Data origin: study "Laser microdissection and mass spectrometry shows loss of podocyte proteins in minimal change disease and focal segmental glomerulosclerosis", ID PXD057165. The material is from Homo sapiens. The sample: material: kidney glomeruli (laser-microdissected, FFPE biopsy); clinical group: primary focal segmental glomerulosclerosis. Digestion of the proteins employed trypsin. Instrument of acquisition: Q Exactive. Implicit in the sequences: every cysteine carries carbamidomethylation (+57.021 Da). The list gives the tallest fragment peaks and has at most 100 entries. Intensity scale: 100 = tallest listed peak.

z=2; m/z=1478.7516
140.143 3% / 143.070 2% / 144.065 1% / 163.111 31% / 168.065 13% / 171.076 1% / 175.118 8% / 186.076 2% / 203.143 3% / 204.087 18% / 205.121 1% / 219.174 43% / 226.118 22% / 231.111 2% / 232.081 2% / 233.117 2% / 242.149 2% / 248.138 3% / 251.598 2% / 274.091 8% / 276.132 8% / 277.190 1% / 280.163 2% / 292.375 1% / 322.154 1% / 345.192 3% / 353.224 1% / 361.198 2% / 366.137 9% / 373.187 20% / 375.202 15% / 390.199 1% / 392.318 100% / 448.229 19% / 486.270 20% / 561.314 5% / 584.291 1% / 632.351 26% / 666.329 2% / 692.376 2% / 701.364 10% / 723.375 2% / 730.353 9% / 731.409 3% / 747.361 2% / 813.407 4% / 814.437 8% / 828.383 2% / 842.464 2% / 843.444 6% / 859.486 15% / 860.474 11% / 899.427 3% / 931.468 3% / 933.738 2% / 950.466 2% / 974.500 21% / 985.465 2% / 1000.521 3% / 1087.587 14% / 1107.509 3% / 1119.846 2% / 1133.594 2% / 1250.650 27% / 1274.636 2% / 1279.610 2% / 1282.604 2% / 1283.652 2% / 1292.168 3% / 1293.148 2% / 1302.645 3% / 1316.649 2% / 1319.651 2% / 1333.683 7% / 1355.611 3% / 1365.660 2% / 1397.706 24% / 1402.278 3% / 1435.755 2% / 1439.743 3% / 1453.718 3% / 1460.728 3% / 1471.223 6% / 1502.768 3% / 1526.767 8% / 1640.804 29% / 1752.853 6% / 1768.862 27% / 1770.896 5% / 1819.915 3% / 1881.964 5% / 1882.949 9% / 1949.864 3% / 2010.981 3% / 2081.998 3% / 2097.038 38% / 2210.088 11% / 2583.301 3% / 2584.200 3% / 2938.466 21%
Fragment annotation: y1 (175.118), y2 (361.198), y3 (448.229), y4 (561.314), y5 (632.351), y8 (974.500), y9 (1087.587), y10 (1250.650), y11 (1397.706), y12 (1526.767), y13 (1640.804), y14 (1768.862), y17 (2097.038), b2 (276.132), b3 (375.202), b6-NH3 (730.353), b7-NH3 (843.444), a2 (248.138), int. PQ (226.118), int. QL (242.149), int. PQF (373.187), int. PQFI (486.270), int. PQFISQ (701.364)
Suggested sequence: QFVPQFISQLQNEFYLDQVALSWR - confident
Chemical formula: C139H202N34O38
Monoisotopic mass: 2955.4919 Da
Precursor error: -1.1 ppm
Explained intensity: 44%
Bonds covered: 15 of 23
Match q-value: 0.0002
Protein's organism: Homo sapiens
Precursor neutral mass: 2955.489 Da
Order not shown by the fragments: Q1-F2, P4-I7, S8-L10, D17-V19